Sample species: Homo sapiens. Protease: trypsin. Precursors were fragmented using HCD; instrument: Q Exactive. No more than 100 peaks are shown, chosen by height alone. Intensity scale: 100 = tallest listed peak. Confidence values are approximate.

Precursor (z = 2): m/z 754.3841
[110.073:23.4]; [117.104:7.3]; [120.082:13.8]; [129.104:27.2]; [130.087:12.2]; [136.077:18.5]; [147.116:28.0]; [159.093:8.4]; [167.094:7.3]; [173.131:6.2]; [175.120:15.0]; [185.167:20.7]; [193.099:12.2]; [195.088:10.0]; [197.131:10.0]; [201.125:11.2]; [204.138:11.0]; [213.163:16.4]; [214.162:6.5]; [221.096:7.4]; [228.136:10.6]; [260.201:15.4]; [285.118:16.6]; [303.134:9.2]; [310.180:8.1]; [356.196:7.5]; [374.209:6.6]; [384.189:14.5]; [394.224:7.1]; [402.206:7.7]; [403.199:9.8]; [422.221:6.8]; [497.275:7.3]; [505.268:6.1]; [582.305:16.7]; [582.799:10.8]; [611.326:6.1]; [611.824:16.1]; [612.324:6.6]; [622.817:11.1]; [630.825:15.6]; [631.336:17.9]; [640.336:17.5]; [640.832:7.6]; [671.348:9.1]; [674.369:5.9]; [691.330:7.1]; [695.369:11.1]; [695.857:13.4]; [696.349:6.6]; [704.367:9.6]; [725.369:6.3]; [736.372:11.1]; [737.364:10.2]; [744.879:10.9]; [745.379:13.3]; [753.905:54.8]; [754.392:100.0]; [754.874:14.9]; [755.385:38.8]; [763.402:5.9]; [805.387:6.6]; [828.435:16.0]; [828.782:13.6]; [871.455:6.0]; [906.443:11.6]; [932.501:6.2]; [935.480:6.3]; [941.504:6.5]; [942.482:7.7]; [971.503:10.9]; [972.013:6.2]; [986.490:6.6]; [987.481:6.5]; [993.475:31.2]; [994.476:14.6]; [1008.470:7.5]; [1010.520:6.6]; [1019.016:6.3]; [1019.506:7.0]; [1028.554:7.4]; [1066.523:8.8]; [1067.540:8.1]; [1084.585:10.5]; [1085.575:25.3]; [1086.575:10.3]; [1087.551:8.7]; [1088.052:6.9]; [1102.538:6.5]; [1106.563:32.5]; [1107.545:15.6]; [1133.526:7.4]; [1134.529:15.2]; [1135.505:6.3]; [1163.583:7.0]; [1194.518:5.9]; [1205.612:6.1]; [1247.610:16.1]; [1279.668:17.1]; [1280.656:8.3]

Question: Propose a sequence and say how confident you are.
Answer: SGGTVLSTNWSDVGK [firm]

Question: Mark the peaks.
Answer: 1106.563 y10; 993.475 y9; 147.116 y1; 129.104 y1-H2O; 285.118 b4-H2O; 994.476 y9 isotope; 384.189 b5-H2O; 745.379 prec-H2O^2; 130.087 y1-NH3; 906.443 y8; 204.138 y2; 403.199 y7^2; 303.134 b4; 159.093 W immonium; 402.206 b5; 497.275 b6-H2O; 805.387 y7; 374.209 a5; 505.268 y5; 1205.612 y11